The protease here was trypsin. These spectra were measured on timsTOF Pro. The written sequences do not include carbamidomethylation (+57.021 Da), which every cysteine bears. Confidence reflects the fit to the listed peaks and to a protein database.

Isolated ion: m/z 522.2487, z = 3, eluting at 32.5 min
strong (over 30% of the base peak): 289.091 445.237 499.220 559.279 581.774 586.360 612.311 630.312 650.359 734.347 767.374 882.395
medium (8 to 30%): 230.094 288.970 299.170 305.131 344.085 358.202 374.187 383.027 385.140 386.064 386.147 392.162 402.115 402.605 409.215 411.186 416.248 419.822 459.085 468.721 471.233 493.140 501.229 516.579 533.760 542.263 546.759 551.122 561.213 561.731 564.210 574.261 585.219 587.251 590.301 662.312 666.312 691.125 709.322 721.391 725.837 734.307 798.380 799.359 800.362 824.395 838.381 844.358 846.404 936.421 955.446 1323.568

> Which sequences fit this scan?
{"PCQLLADHANSPNK": "99%"}

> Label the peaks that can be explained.
a2 (230.094) | y3 (358.202) | b3 (386.147) | y4 (445.237) | a4 (471.233) | b4 (499.220) | precursor-NH3+++ (516.579) | y10++ (533.760) | y5-NH3 (542.263) | y5 (559.279) | y11++ (590.301) | b5 (612.311) | y6 (630.312) | b6-NH3 (666.312) | y13-NH3++ (725.837) | y13++ (734.347) | y7 (767.374) | b7 (798.380) | y8 (882.395) | y9-NH3 (936.421)